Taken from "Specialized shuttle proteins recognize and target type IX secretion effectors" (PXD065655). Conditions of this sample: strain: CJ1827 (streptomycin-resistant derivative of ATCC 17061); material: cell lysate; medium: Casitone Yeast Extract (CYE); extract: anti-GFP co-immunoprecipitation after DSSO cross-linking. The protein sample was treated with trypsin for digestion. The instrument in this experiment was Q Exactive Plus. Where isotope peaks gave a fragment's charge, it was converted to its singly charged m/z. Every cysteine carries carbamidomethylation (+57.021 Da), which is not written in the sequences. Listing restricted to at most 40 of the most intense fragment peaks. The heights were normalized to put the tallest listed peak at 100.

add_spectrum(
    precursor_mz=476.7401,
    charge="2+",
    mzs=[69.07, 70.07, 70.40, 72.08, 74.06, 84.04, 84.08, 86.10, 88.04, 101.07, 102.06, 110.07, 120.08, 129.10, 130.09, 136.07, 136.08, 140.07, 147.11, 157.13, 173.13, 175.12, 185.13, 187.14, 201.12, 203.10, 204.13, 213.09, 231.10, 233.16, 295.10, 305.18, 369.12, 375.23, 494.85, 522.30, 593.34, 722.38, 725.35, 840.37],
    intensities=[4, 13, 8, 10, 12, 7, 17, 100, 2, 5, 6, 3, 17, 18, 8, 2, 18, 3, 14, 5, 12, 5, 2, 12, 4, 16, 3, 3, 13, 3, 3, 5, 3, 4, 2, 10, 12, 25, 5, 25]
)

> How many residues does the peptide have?
Length: 8 residues.

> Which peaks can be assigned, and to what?
y1 175.12; y3 375.23; y4 522.30; y5 593.34; y6 722.38; b2 231.10; b2-H2O 213.09; a1 74.06; a2 203.10; internal IS-CO 173.13; internal IS 201.12; immonium E-H2O 84.04; immonium L/I 86.10; immonium E 102.06; immonium F 120.08

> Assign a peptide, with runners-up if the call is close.
TEEAFISR
Probability: 99%
Close rivals: none close

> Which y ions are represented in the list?
y1, y3, y4, y5 and y6.

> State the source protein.
Uncharacterized protein (SAMN05444388_105184, A0A1M5NZY9), residues 199 to 206.

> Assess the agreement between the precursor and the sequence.
Calculated m/z 476.7404 implies an error of -0.5 ppm.

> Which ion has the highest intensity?
Assignment for m/z 86.10: immonium L/I, i.e. the immonium ion of leucine or isoleucine.